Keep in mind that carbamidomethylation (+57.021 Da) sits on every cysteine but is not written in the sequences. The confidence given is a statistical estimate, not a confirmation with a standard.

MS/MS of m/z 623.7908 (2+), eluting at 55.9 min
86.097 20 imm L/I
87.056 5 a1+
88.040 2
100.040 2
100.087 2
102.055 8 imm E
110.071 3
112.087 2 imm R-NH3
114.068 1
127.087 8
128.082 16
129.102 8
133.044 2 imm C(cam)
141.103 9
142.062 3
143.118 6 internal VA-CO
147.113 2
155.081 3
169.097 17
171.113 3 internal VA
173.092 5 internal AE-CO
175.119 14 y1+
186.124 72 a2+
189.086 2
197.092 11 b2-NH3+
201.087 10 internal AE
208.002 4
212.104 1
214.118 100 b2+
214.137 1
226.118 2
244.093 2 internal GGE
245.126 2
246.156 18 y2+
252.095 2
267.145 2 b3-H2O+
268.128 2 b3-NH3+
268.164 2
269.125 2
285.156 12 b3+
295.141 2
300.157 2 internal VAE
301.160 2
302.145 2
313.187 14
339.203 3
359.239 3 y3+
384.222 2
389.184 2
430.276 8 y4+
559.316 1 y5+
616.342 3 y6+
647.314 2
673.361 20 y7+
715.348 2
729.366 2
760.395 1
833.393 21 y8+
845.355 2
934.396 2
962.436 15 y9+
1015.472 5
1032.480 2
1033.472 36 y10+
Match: NVAECGGEALAR, 90%
Mods: only the fixed ones
Share of listed intensity explained: 74%
Backbone bonds with an ion: 10 of 11
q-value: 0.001
Neutral mass: 1245.567 Da
Cleavage: one end was not made by the enzyme

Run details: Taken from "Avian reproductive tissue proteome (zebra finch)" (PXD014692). Species sampled: Taeniopygia guttata. Gonads dounced in RIPA buffer, 150 µg protein run on NuPAGE gel, 4 molecular-weight fractions per sample, in-gel trypsin digestion, StageTip desalting; EASY-nLC 1200 C18 215-min gradient, Q Exactive HF Top20 DDA, MaxQuant LFQ. Experimental condition: run type: fraction series; extract: RIPA buffer protein extract, SDS-PAGE in-gel tryptic digest. The proteins had been digested by trypsin. Fragmentation method: HCD.